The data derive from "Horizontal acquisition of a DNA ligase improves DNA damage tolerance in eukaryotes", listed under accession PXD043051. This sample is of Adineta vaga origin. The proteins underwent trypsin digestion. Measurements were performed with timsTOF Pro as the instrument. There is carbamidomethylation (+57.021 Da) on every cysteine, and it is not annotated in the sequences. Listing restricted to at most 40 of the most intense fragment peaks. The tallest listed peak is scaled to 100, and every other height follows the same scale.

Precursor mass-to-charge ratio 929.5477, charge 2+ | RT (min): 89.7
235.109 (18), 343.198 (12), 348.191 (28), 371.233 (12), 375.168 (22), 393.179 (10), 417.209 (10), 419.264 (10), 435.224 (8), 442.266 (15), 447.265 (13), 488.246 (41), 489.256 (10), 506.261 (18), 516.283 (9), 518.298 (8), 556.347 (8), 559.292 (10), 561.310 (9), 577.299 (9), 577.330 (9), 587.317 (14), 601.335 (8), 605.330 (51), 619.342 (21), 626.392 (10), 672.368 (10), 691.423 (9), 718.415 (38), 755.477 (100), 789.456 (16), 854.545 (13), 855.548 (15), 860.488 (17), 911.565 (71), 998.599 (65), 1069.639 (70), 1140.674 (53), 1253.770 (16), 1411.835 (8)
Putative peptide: YALVSALAASGVPSLVLAR, probability 0.99
Molecular formula: C85H144N22O24
Precursor mass error: +4.6 ppm
Matched intensity: 71%
Bond coverage: 10 of 18
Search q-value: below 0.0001
Order taken from the database: Y1-A2, S5-A6, P13-R19
Fragment assignments: 755.477 y7 | 911.565 y9 | 1069.639 y11 | 998.599 y10 | 1140.674 y12 | 605.330 b6 | 718.415 b7 | 348.191 b3 | 235.109 b2 | 860.488 b9 | 1253.770 y13 | 789.456 b8 | 587.317 b6-18 | 447.265 b4 | 854.545 y8 | 343.198 int SALA | 371.233 int ALVS | 419.264 a4 | 516.283 b5-18 | 1411.835 y15